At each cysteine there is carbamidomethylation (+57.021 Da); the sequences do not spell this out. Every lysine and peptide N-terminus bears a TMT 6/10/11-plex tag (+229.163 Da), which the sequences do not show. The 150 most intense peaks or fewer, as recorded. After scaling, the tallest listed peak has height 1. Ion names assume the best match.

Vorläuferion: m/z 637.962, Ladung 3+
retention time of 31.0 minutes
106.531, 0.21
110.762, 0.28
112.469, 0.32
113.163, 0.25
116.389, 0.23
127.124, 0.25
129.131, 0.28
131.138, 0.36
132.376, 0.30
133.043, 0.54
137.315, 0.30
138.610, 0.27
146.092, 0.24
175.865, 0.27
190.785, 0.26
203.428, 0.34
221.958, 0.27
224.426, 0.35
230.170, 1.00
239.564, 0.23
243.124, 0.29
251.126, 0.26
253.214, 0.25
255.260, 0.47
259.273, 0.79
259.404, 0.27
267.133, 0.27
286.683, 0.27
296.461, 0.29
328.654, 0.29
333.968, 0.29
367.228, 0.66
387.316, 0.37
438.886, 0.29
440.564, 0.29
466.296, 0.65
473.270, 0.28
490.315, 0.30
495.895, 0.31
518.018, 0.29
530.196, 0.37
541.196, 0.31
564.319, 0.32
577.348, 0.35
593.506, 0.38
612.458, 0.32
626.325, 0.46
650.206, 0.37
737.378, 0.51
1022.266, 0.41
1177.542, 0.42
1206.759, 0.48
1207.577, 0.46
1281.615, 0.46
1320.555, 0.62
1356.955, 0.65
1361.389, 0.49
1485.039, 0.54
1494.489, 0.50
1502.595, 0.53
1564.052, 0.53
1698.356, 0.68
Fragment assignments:
490.315,y_2+
577.348,y_3+
737.378,y_4+
367.228,b_1+
466.296,b_2+
626.325,b_3+
133.043,imm C(cam)
230.170,whole tag
127.124,tag reporter
129.131,tag reporter
131.138,tag reporter
Call: HVCCCQTCSNK
Confidence: fairly high
Modifications: only the fixed ones; Elemental formula: C69[13C]8H128N22[15N]2O24S4; Calculated monoisotopic mass: 1910.8625 Da; Matched intensity: 22%; Bond coverage: 6 of 10; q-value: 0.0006; From protein: E3 ubiquitin-protein ligase XIAP (MGAL_10B000468, A0A8B6HMY2); Residues whose order the peaks leave open: C4-T7, N10-K11

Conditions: The material is from Mytilus galloprovincialis. The sample: run type: fraction series; material: gills; mixed conditions: control, solvent control (acetone) and TDCPP 10 µg/L at 7 and 28 days; extract: high pH reversed-phase peptide fraction; fraction: fraction 7. The protease here was trypsin. Acquisition was done on LTQ Orbitrap Elite.